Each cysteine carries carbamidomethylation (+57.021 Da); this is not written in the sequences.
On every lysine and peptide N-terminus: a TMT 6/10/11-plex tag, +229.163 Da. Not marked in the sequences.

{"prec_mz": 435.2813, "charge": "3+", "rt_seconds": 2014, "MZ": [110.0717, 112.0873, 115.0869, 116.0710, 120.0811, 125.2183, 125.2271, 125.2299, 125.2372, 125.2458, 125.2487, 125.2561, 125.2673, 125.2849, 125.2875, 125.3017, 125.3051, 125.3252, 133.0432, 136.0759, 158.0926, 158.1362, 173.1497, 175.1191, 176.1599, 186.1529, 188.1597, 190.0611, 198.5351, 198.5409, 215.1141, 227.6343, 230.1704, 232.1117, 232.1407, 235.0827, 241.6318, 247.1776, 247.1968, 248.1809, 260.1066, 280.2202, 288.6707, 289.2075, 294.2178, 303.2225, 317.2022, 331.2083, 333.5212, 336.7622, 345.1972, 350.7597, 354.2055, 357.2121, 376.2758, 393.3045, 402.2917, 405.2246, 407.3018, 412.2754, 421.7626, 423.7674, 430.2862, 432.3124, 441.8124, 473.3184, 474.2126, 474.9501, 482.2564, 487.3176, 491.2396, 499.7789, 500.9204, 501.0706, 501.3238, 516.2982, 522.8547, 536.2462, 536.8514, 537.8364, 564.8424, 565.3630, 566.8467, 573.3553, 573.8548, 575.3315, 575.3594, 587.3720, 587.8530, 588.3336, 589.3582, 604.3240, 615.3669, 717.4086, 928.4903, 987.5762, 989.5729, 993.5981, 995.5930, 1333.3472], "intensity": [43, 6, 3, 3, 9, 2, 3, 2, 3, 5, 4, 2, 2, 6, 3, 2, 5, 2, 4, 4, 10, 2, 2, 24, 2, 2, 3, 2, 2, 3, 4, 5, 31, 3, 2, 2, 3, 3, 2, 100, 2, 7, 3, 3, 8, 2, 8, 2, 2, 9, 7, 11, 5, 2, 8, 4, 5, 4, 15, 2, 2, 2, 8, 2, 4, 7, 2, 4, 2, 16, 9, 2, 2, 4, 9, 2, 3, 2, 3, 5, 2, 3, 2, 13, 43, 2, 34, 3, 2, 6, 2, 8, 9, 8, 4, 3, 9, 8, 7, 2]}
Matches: {"KIICVGR": "almost certain"}
Precursor error: +0.7 ppm | Explained intensity: 24% | Bonds covered: 6 of 6 | Source protein: Oxaloacetate tautomerase FAHD1, mitochondrial (FAHD1, A0A8C4ZTD8) | Organism: Gadus morhua | Precursor neutral mass: 1302.822 Da | Order not fixed by the main ion series: none
Fragment assignments: {"immonium R-17": 112.09, "immonium C(cam)": 133.04, "y1-17": 158.09, "y1": 175.12, "y2-17": 215.11, "tag ion": 230.17, "y2": 232.14, "b1^2+": 294.22, "y3": 331.21, "b2^2+": 350.76, "b3^2+": 407.30, "y4-17": 474.21, "b4^2+": 487.32, "y4": 491.24, "b5^2+": 536.85, "b6^2+": 565.36, "y5": 604.32, "y6": 717.41}

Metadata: Sample source (organism): Gadus morhua. Juvenile male Atlantic cod were injected with the Ppar agonists WY-14,643 or GW501516 at low and high dose, or with solvent control. Liver proteomics with TMT 10-plex labelling was used to study effects on lipid metabolism. Experimental condition: material: liver. Protein digestion was performed with trypsin. Spectra were recorded on Q Exactive using HCD fragmentation.